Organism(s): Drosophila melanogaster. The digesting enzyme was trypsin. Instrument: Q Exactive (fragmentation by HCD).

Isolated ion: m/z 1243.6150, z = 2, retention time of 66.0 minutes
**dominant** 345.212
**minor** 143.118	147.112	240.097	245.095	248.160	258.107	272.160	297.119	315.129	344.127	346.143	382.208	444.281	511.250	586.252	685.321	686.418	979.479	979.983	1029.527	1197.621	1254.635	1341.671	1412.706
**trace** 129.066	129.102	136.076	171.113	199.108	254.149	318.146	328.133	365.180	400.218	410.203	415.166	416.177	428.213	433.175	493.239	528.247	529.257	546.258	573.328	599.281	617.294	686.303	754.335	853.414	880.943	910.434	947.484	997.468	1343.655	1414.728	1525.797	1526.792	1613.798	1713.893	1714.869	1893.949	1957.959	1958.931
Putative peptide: EQGITPM(+15.99)TSLASGPAPMDLEVPTK
Conf.: 99%
Elemental formula: C106H176N26O38S2 | Bond coverage: 15 of 23 | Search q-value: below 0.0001 | Stretches of unproven order: E1-Q2, P6-S9, P14-A15, P16-L19
Interpreted peaks:
- y1-H2O, 129.102
- GI-CO internal, 143.118
- y1, 147.112
- GI internal, 171.113
- TP internal, 199.108
- b2-H2O, 240.097
- PM(+15.99) internal, 245.095
- y2, 248.160
- GIT-H2O internal, 254.149
- b2, 258.107
- GIT internal, 272.160
- b3-H2O, 297.119
- b3, 315.129
- TPM(+15.99)-H2O internal, 328.133
- PMD internal, 344.127
- y3, 345.212
- TPM(+15.99) internal, 346.143
- a4, 400.218
- b4-H2O, 410.203
- APMD internal, 415.166
- b4, 428.213
- PM(+15.99)TS internal, 433.175
- y4, 444.281
- b5-H2O, 511.250
- b5, 529.257
- PM(+15.99)TSL internal, 546.258
- y5, 573.328
- PMDLE internal, 586.252
- PM(+15.99)TSLA internal, 617.294
- PMDLEV internal, 685.321
- y19-CH4SO^2, 947.484
- y19^2, 979.479
- y19^2 isotope, 979.983
- y9, 1029.527
- y11, 1197.621
- y12, 1254.635
- y13, 1341.671
- y14, 1412.706
- y15, 1525.797
- y15 isotope, 1526.792
- y19-CH4SO, 1893.949
- y19, 1957.959